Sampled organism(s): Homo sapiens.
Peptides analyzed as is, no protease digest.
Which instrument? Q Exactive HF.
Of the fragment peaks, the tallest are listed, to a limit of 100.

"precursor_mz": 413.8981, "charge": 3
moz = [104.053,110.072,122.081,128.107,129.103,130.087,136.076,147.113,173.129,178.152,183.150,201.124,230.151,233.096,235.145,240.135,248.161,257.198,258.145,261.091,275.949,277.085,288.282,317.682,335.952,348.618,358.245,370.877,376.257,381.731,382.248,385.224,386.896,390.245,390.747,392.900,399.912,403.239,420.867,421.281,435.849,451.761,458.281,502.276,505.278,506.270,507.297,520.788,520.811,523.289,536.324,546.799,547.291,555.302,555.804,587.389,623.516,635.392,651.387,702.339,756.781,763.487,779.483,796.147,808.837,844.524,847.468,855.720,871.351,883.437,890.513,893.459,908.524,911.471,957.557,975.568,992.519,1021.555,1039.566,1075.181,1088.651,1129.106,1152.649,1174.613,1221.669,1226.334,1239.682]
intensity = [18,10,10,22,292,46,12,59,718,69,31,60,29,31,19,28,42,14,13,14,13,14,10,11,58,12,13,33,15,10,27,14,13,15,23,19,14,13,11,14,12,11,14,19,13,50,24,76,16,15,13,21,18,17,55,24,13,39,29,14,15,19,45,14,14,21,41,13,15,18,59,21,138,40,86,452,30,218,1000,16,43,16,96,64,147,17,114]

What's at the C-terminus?
Lysine, written K.

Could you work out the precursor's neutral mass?
Mass (neutral) 1238.672 Da, computed as (m/z − 1.00728) × 3.

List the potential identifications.
SIMEKKM[+15.9949]KTK [confident, 99%]

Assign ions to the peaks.
104.053: imm. M, 129.103: y1-H2O, 130.087: y1-NH3, 147.113: y1, 173.129: a2, 201.124: b2, 230.151: y2-H2O, 233.096: int(ME-CO), 240.135: int(EK-H2O), 248.161: y2, 257.198: int(KK), 258.145: int(EK), 261.091: int(ME), 317.682: y5-NH3++, 358.245: y3-H2O, 376.257: y3, 381.731: y6-NH3++, 390.245: y6++, 505.278: y4-H2O, 506.270: y4-NH3, 523.289: y4, 547.291: b9++, 587.389: y5-CH4SO, 651.387: y5, 779.483: y6, 844.524: y7-CH4SO, 890.513: y7-H2O, 908.524: y7, 975.568: y8-CH4SO, 1021.555: y8-H2O, 1039.566: y8, 1088.651: y9-CH4SO, 1152.649: y9, 1239.682: precursor

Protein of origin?
Interferon-induced helicase C domain-containing protein 1 (IFIH1, Q9BYX4), residues 880 to 889.

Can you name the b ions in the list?
b2 and b9.

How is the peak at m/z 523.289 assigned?
Ion y4 is the peak at m/z 523.289: the last 4 residues (MKTK), charge 1+.

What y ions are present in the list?
y1, y2, y3, y4, y5, y6, y7, y8 and y9.